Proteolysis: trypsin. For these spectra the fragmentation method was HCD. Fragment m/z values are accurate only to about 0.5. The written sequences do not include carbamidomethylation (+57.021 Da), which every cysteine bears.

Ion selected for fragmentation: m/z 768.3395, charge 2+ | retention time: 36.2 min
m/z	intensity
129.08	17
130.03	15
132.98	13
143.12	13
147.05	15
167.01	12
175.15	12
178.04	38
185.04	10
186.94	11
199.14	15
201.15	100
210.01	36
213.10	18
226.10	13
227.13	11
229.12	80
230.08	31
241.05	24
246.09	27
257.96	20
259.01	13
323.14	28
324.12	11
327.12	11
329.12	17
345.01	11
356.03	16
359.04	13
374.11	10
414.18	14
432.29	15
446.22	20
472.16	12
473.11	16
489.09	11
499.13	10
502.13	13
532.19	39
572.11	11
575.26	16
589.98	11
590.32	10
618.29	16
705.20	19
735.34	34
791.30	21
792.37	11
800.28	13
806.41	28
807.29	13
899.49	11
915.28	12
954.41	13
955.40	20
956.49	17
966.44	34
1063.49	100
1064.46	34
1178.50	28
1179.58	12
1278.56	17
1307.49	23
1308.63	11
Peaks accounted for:
ion	m/z
y9	1063.49
a2	201.15
b2	229.12
y9++	532.19
y6	735.34
y8	966.44
y9 isotope	1064.46
y10	1178.50
y7	806.41
y2	246.09
y11	1307.49
y4	446.22
y1-H2O	129.08
b4	473.11
y5	575.26
y1	147.05
y7 isotope	807.29
y10 isotope	1179.58
y11 isotope	1308.63
y10++	589.98
First choice: VEEDPCACESIVK (0.75); alternatively VEEDPCACESLVK (0.25)